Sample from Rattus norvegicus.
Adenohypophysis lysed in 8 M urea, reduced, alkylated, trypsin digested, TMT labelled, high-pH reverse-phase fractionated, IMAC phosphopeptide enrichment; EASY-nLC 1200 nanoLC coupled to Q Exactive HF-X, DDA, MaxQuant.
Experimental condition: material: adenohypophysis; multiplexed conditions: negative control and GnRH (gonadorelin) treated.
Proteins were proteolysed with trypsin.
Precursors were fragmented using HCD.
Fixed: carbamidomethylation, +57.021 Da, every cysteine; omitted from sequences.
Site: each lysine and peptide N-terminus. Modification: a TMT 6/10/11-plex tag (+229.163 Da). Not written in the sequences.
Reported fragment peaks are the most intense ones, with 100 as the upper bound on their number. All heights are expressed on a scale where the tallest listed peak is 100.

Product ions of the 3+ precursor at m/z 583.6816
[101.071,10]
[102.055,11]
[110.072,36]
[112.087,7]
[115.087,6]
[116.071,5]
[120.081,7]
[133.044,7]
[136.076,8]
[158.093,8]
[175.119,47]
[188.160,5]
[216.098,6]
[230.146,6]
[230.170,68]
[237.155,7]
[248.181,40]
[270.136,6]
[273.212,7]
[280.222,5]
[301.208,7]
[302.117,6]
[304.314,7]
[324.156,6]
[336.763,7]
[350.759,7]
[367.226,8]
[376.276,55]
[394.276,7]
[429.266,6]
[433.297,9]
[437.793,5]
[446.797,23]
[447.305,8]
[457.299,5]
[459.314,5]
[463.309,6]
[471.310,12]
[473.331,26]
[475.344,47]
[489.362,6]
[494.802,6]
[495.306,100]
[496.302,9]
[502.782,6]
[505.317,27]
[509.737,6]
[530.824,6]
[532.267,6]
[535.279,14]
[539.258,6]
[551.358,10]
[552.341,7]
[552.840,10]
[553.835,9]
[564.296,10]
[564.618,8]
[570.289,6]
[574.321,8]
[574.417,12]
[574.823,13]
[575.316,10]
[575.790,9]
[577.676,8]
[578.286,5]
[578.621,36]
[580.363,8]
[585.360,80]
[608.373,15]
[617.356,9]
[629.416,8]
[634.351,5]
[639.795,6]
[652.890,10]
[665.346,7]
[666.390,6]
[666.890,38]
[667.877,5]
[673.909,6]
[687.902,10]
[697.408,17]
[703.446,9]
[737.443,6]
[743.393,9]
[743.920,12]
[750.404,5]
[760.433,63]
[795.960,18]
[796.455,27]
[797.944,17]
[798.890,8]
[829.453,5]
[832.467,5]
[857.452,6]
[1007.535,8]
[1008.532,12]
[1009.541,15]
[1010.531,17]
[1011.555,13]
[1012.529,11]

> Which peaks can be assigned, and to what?
175.119 y1 +R; 760.433 y7; 350.759 b2++ +KL; 394.276 b3++ +S; 437.793 b4++ +S; 495.306 b5++ +N[Deamidated]; 530.824 b6++ +A; 580.363 b7++ +V; 687.902 b9++ +SQ; 737.443 b10++ +V; 158.093 y1-NH3; 857.452 y8-H2O; 577.676 p-H2O+++; 101.071 immonium Q; 112.087 immonium R-NH3; 230.170 intact tag

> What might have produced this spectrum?
KLSSN[Deamidated]AVSQVTR
Conf.: secure, 99%

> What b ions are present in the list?
b2, b3, b4, b5, b6, b7, b9 and b10.